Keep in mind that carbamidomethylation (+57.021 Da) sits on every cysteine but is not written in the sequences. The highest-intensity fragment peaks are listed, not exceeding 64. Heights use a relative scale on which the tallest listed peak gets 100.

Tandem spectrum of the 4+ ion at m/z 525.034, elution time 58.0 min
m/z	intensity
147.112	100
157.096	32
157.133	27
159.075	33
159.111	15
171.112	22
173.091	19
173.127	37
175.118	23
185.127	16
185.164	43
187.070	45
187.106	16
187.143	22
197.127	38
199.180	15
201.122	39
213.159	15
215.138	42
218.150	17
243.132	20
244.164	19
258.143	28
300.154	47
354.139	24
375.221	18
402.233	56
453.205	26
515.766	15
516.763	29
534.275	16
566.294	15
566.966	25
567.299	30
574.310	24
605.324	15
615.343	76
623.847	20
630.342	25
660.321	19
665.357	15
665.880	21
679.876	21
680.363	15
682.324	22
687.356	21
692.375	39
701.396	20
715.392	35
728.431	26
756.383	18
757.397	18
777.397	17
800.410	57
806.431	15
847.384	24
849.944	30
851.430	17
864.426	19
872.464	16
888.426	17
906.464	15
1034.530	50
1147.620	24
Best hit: VGELVSQ[Deamidated]HVIPRPHGDVEK, high
Mods: deamidation on Q7; Chemical formula: C92H149N27O29; Explained intensity: 35%; Bonds covered: 9 of 18; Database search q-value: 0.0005; Measured neutral mass: 2096.107 Da
Labelled peaks:
m/z 147.112: y1
m/z 157.096: b2
m/z 258.143: a3
m/z 300.154: int(GEL)
m/z 354.139: int(SQ[Deamidated]H)
m/z 375.221: y3
m/z 453.205: int(VSQ[Deamidated]H)
m/z 566.966: y15³⁺
m/z 567.299: y15³⁺ isotope
m/z 574.310: y10²⁺
m/z 623.847: y11²⁺
m/z 660.321: int(PRPHGD)
m/z 692.375: y12²⁺
m/z 800.410: y14²⁺
m/z 849.944: y15²⁺
m/z 851.430: b8
m/z 1034.530: y9
m/z 1147.620: y10

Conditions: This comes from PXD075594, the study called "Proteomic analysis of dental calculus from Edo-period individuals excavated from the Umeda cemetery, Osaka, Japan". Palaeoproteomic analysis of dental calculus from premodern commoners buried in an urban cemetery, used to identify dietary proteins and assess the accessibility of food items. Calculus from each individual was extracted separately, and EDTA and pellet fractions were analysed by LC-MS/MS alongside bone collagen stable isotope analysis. Experimental condition: organism: Homo sapiens; material: dental calculus (archaeological). Proteolytic enzyme: trypsin. Acquisition: HCD on Q Exactive Plus.